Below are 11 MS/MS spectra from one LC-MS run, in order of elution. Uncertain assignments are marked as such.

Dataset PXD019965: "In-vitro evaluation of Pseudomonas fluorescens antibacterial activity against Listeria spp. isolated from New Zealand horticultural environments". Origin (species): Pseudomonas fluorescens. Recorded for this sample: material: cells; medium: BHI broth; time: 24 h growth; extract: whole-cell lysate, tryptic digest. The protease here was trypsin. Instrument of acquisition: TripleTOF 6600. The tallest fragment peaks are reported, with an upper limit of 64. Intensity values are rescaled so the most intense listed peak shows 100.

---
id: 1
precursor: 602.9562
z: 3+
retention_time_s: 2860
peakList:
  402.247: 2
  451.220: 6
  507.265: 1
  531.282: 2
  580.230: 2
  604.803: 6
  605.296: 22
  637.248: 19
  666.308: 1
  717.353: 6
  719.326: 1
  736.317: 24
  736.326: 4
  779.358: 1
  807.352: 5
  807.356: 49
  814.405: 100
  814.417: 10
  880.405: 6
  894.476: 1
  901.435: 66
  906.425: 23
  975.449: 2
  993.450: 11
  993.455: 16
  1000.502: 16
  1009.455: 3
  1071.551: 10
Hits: {"HANPC(+57.02)GVAVSPDAEGGIR": "99%"}
Interpreted peaks: y4+ = 402.247 | y9++ = 451.220 | y5+ = 531.282 | b5+ = 580.230 | b6+ = 637.248 | y7+ = 717.353 | b7+ = 736.317 | a8+ = 779.358 | b8+ = 807.356 | y8+ = 814.405 | y9+ = 901.435 | b9+ = 906.425 | b10-H2O+ = 975.449 | b10+ = 993.455 | y10+ = 1000.502 | y11+ = 1071.551

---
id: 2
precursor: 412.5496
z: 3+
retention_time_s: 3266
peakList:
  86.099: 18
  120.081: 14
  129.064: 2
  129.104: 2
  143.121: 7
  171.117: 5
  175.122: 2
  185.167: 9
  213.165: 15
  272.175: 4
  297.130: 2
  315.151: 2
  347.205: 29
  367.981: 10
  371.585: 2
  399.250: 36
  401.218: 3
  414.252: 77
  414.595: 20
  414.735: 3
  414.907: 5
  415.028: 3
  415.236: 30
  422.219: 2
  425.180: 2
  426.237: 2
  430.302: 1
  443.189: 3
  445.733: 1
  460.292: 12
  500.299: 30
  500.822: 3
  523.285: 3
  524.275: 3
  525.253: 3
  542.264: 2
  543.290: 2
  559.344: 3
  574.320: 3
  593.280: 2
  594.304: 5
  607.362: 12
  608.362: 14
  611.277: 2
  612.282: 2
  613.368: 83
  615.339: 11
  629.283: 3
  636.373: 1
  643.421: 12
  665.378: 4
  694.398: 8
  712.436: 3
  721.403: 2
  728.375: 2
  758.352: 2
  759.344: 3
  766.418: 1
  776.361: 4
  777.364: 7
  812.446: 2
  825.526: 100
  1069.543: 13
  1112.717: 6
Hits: {"EGQQVSFIATR": "99%"}
Interpreted peaks: immonium L/I = 86.099 | immonium F = 120.081 | y1+ = 175.122 | y3+ = 347.205 | b4-H2O+ = 425.180 | b4+ = 443.189 | y4+ = 460.292 | b5+ = 542.264 | y5+ = 607.362 | b6-H2O+ = 611.277 | b6+ = 629.283 | y6+ = 694.398 | b7-H2O+ = 758.352 | b7-NH3+ = 759.344 | b7+ = 776.361

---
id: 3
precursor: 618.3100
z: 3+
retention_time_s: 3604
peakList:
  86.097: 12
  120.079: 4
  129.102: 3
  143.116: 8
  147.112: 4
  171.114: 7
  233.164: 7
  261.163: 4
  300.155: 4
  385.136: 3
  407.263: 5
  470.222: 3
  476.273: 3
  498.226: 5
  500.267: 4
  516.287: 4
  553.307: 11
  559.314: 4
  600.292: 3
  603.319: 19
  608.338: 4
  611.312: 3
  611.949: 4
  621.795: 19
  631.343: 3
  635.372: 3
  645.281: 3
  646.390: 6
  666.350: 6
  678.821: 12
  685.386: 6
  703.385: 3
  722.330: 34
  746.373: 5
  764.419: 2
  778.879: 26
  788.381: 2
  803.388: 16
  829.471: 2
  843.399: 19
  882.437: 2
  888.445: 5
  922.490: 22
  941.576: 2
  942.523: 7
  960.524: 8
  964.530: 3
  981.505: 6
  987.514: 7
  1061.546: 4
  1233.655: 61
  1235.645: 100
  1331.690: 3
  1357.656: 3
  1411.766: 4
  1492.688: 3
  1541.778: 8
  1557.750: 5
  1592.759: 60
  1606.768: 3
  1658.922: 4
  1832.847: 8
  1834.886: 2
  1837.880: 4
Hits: {"FLTC(+57.02)GNVDDGKSTLIGR": "90%"}
Interpreted peaks: immonium L/I = 86.097 | immonium F = 120.079 | a2+ = 233.164 | b2+ = 261.163 | y6+ = 646.390 | y13++ = 666.350 | y14++ = 746.373 | y15-NH3++ = 788.381 | y10+ = 1061.546 | y13+ = 1331.690 | y15+ = 1592.759

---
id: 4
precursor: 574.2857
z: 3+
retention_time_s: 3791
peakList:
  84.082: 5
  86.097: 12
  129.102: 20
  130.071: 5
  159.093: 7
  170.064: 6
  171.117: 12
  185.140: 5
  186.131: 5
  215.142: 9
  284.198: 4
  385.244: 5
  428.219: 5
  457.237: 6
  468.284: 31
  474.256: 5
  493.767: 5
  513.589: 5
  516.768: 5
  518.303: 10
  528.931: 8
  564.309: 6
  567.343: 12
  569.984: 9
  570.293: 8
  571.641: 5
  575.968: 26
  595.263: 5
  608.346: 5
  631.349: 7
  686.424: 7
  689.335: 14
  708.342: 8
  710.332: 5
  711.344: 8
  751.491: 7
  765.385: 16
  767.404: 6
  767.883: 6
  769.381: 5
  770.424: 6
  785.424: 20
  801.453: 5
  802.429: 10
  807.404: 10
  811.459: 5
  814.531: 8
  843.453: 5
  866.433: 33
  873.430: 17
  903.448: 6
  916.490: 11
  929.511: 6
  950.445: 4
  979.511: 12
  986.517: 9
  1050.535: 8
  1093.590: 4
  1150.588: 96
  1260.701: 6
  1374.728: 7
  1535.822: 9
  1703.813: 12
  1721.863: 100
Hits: {"WC(+57.02)NPAYDKLVQQAK": "90%"}
Interpreted peaks: immonium K-NH3 = 84.082 | immonium L/I = 86.097 | y1-H2O+ = 129.102 | immonium W = 159.093 | y4-NH3+ = 457.237 | y6+ = 686.424 | y13++ = 767.883 | y11+ = 1260.701 | y12+ = 1374.728

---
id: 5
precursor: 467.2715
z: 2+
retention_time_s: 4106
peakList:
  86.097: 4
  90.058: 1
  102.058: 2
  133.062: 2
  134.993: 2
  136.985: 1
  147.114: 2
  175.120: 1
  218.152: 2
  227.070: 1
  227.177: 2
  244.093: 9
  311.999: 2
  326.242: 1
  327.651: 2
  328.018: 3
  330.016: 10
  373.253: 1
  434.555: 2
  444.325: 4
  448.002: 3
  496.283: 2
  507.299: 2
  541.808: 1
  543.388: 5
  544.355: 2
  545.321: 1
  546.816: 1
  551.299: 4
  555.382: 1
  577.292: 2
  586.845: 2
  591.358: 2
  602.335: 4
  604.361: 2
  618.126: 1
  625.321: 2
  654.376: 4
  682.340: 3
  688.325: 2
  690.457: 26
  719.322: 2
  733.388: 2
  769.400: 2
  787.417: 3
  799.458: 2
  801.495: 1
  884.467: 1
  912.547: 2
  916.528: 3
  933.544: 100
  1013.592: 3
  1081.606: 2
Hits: {"DQFVLLAK": "99%"}
Interpreted peaks: immonium L/I = 86.097 | y1+ = 147.114 | y2+ = 218.152 | b2-NH3+ = 227.070 | b2+ = 244.093 | y4+ = 444.325 | y5+ = 543.388 | y6+ = 690.457 | y7-NH3+ = 801.495 | precursor+ = 933.544

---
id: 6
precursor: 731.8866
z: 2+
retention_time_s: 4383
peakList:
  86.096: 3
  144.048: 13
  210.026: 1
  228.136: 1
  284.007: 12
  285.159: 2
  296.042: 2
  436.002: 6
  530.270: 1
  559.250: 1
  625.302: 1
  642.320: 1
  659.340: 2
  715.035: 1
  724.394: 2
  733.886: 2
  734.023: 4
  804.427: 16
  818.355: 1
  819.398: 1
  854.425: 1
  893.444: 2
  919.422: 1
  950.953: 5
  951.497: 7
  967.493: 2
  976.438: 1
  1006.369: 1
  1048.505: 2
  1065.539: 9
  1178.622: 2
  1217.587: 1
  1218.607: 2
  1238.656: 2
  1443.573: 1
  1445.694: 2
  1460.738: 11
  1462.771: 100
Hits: {"GLNLNFPMSDKVK": "90%"}
Interpreted peaks: immonium L/I = 86.096 | b3+ = 285.159 | b6-NH3+ = 642.320 | y7+ = 804.427 | y8+ = 951.497 | y9-NH3+ = 1048.505 | y9+ = 1065.539 | y10+ = 1178.622 | b11+ = 1217.587 | precursor+ = 1462.771

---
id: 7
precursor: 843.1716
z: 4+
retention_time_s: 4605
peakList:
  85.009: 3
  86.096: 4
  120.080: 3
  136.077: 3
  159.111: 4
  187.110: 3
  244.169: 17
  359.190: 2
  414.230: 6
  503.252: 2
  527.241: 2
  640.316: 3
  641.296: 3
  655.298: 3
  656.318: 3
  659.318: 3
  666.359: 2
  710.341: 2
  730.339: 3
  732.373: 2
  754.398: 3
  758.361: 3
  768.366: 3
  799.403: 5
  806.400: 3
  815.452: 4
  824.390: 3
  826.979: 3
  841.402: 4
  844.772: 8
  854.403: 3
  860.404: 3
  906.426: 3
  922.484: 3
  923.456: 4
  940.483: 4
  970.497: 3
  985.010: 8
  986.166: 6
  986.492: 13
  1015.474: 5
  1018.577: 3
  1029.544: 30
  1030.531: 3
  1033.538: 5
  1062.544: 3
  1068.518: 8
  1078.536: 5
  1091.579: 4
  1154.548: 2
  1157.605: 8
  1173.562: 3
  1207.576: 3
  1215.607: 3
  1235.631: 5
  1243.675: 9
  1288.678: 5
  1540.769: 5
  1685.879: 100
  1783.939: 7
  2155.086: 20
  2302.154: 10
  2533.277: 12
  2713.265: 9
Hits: {"SVLNPESNVQFGEGGAGTFSDGKLYSQIKDPK": "90%"}
Interpreted peaks: immonium L/I = 86.096 | immonium F = 120.080 | immonium Y = 136.077 | a2+ = 159.111 | b2+ = 187.110 | y2+ = 244.169 | y3+ = 359.190 | b4+ = 414.230 | b7-NH3+ = 710.341 | y7+ = 815.452 | b8-NH3+ = 824.390 | b8+ = 841.402 | b9-H2O+ = 922.484 | b9-NH3+ = 923.456 | b9+ = 940.483 | y19++ = 985.010 | y28+++ = 986.166 | y28+++ 13C = 986.492 | b10+ = 1068.518 | b11+ = 1215.607 | y16+ = 1783.939 | y21+ = 2155.086 | y22+ = 2302.154 | y26-NH3+ = 2713.265

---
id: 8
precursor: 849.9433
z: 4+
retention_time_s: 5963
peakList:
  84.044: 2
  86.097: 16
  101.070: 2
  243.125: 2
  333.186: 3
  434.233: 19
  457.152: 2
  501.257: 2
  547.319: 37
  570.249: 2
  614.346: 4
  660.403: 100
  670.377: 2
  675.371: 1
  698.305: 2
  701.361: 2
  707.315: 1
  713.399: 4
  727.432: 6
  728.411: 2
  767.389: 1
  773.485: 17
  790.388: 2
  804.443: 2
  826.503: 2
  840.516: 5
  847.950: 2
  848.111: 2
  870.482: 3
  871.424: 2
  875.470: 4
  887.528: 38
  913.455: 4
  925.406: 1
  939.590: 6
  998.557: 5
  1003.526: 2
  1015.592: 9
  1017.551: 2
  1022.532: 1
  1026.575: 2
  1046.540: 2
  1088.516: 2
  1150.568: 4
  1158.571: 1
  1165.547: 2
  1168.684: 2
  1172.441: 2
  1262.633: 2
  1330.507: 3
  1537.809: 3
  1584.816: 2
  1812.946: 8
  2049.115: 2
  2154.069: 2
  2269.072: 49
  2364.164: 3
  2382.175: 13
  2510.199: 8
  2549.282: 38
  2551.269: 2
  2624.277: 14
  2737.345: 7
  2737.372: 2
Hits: {"LLSKDGILVSASC(+57.02)SMHLPEDDLQNILLTSAR": "99%"}
Interpreted peaks: immonium E-H2O = 84.044 | immonium L/I = 86.097 | immonium Q = 101.070 | y3+ = 333.186 | y4+ = 434.233 | int. PEDD = 457.152 | y5+ = 547.319 | b6+ = 614.346 | y6+ = 660.403 | b7+ = 727.432 | y7+ = 773.485 | b8+ = 840.516 | y8+ = 887.528 | b9+ = 939.590 | y9-NH3+ = 998.557 | y9+ = 1015.592 | y20++ = 1150.568 | y14+ = 1584.816 | b17+ = 1812.946 | b20+ = 2154.069 | b21+ = 2269.072 | b22-H2O+ = 2364.164 | b22+ = 2382.175 | b23+ = 2510.199 | b24+ = 2624.277 | b25+ = 2737.345

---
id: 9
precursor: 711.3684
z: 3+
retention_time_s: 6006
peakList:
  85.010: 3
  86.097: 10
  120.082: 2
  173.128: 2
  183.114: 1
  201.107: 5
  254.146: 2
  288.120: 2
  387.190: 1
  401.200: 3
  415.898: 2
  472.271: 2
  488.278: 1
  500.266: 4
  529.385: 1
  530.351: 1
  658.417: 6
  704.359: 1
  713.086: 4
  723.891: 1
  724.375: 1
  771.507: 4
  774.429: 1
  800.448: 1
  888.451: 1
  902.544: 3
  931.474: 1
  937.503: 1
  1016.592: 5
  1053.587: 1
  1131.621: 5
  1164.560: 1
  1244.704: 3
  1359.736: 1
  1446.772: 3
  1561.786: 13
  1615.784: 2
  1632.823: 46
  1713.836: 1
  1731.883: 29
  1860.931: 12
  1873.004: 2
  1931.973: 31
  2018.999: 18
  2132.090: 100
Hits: {"LSAEVADSDLDNMLEILRK": "99%"}
Interpreted peaks: immonium L/I = 86.097 | a2+ = 173.128 | b2-H2O+ = 183.114 | b3-H2O+ = 254.146 | int. SAE = 288.120 | int. SAEV = 387.190 | b4+ = 401.200 | b5+ = 500.266 | y4+ = 529.385 | y5+ = 658.417 | y12++ = 723.891 | y6+ = 771.507 | y7+ = 902.544 | y8+ = 1016.592 | y9+ = 1131.621 | y10+ = 1244.704 | y11+ = 1359.736 | y12+ = 1446.772 | y13+ = 1561.786 | y14-NH3+ = 1615.784 | y14+ = 1632.823 | y15+ = 1731.883 | y16+ = 1860.931 | y17+ = 1931.973 | y18+ = 2018.999 | precursor+ = 2132.090

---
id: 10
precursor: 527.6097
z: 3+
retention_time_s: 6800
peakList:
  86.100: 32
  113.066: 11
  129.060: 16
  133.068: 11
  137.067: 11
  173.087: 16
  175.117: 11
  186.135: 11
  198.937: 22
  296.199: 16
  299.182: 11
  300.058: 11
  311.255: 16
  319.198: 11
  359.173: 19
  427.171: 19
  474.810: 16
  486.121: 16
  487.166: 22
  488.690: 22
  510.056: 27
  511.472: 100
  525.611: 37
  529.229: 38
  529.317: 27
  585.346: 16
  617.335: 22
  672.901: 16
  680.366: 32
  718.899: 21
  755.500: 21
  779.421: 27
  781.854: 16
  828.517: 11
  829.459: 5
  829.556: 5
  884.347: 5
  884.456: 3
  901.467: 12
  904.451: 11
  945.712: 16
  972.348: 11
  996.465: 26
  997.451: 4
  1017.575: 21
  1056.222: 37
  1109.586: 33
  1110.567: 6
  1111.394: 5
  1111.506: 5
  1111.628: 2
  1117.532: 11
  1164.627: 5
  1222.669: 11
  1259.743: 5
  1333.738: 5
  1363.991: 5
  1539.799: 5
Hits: {"GMGLLLGC(+57.02)VLSDAFK": "45%", "GMGLLIGC(+57.02)VLSDAFK": "45%"}
Leucine and isoleucine cannot be told apart here.
Interpreted peaks for the leading candidate: b4+ = 359.173 | b6+ = 585.346 | y6+ = 680.366 | y7+ = 779.421 | b9+ = 901.467 | y9+ = 996.465 | y10+ = 1109.586 | y11+ = 1222.669

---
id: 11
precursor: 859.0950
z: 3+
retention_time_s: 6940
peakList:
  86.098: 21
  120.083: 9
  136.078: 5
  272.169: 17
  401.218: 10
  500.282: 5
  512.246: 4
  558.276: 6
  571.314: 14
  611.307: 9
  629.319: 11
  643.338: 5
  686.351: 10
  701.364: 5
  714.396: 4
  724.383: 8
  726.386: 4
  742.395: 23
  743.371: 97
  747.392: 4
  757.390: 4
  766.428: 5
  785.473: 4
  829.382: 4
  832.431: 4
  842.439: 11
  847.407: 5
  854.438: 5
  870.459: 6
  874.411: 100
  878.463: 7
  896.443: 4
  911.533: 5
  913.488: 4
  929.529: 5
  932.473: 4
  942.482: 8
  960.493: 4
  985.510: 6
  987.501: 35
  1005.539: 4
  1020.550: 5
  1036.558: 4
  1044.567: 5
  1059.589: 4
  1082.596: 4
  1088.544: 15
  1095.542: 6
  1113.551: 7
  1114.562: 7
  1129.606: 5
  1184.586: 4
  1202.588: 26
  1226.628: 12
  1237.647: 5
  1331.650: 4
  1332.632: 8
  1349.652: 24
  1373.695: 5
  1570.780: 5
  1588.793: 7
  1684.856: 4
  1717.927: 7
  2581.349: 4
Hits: {"VTIEDAIGADQIFNTLMGDAVEPR": "99%"}
Interpreted peaks: immonium L/I = 86.098 | immonium F = 120.083 | y2+ = 272.169 | y3+ = 401.218 | y4+ = 500.282 | b5+ = 558.276 | y5+ = 571.314 | b6-H2O+ = 611.307 | b6+ = 629.319 | y6+ = 686.351 | b7-H2O+ = 724.383 | b7+ = 742.395 | y7+ = 743.371 | b9+ = 870.459 | y8+ = 874.411 | y9+ = 987.501 | y10+ = 1088.544 | b11-H2O+ = 1095.542 | b11+ = 1113.551 | b11+ 13C = 1114.562 | y11-H2O+ = 1184.586 | y11+ = 1202.588 | b12+ = 1226.628 | y12-H2O+ = 1331.650 | y12-NH3+ = 1332.632 | y12+ = 1349.652 | b13+ = 1373.695 | b15-H2O+ = 1570.780 | b15+ = 1588.793 | b16-NH3+ = 1684.856